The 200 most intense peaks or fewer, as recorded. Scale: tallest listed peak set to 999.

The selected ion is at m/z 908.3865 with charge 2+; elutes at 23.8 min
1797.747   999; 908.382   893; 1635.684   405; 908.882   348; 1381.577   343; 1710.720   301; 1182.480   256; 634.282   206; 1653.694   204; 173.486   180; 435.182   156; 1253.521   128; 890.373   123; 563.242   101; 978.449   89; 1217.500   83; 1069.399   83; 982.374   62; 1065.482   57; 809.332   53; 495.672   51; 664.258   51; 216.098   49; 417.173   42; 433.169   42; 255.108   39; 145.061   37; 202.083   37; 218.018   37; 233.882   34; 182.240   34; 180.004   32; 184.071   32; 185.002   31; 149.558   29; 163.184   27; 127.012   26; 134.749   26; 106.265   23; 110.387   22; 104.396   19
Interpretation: SSGGGSSGSSSGSSIAQGGSAGS, 99%
Chemical formula: C66H110N24O36
Calculated mass: 1814.7515 Da
Error: +3.8 ppm
Cleavages seen: 11 of 22
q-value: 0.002
Neutral mass: 1814.758 Da
Stretches of unproven order: S1-S6, S7-S9, G12-S13, G18-A21
Fragment ions: 145.06 is y2-H2O, 184.07 is internal-SGG-H2O, 202.08 is internal-SGG, 216.10 is y3-H2O, 417.17 is y6-H2O, 433.17 is b6, 435.18 is y6, 563.24 is y7, 634.28 is y8, 664.26 is b9, 908.38 is parent²⁺, 908.88 is parent²⁺ 13C, 978.45 is y12, 982.37 is b13, 1065.48 is y13, 1069.40 is b14, 1182.48 is b15, 1253.52 is b16, 1381.58 is b17, 1635.68 is b21-H2O, 1653.69 is b21, 1710.72 is b22

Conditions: The sample was taken from Homo sapiens. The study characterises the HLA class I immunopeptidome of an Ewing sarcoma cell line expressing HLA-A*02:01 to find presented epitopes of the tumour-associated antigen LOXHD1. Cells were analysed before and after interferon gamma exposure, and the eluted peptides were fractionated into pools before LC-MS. Conditions of this sample: run type: fraction series; strain: SK-N-MC expressing HLA-A*02:01; material: cells; health: Ewing sarcoma; treatment: untreated; extract: HLA class I peptides (bb7.2 immunoprecipitation); fraction: 8. Take into account that no protease digestion was applied to these peptides. The spectra were recorded on Orbitrap Fusion.